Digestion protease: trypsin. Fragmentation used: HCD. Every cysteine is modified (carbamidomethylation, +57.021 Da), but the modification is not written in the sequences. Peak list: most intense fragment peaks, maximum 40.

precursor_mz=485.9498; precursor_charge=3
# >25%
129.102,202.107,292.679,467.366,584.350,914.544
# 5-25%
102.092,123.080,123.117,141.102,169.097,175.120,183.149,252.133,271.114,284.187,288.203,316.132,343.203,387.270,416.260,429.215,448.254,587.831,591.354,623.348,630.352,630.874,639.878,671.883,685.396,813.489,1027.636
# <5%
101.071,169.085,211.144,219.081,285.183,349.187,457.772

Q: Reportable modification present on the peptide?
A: Yes, the peptide has oxidation on M4.

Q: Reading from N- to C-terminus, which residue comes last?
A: Arginine, R.

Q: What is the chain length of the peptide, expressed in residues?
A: Residue count: 13.

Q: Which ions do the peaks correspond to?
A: 175.120: y1, 288.203: y2, 416.260: y3, 584.350: y5, 292.679: y5^2+, 685.396: y6, 343.203: y6^2+, 813.489: y7, 914.544: y8, 457.772: y8^2+, 1027.636: y9, 587.831: y10^2+, 623.348: y11^2+, 671.883: y12^2+, 448.254: y12^3+, 211.144: b2, 429.215: b4, 591.354: y11-CH4SO^2+, 639.878: y12-CH4SO^2+, 183.149: a2, 141.102: internal-PA-CO, 169.097: internal-PA, 219.081: internal-AM(ox), 316.132: internal-PAM(ox), 101.071: imm(Q)

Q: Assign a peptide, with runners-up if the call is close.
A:
  LPAM(ox)ITKTPAQLR [0.99]